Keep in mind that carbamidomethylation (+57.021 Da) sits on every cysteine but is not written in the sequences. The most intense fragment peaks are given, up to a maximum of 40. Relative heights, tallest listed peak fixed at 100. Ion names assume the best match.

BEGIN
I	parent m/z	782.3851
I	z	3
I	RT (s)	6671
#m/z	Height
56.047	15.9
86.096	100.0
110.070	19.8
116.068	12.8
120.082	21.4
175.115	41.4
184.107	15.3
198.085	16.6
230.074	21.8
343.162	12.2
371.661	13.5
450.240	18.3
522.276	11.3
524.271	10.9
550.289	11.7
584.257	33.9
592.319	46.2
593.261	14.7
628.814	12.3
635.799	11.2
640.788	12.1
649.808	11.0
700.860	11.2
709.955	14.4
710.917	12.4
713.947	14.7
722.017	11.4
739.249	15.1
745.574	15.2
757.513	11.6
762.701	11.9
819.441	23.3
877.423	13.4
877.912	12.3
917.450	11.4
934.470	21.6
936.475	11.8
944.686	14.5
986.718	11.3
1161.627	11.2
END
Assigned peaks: 86.096 imm L/I, 110.070 imm H, 120.082 imm F, 343.162 int(LDN), 371.661 b6++, 450.240 y3, 584.257 b10-H2O++, 592.319 y5, 593.261 b10++, 649.808 b11++, 819.441 y7, 877.423 b15++, 917.450 y8-NH3, 934.470 y8
Potential peptides:
1. (carb)-EEFHGVEVQSLLDNIAAFQR: outside chance, 30%
Observed mass: 2344.133 Da

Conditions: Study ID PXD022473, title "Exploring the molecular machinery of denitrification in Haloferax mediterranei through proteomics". Sample species: Haloferax mediterranei ATCC 33500. The sample: strain: R-4 (ATCC 33500); material: membrane fraction (detergent micelles); genotype: wild type; treatment: anaerobic with 50 mM nitrate (denitrifying); time: 6 days anaerobic incubation; medium: 20% salt water with 0.5% yeast extract; extract: Triton X-100 solubilised membrane proteins; method: reversed-phase peptide LC, positive ESI QTOF, Auto MS/MS. For digestion, trypsin was used. The peptide ions were fragmented by CID.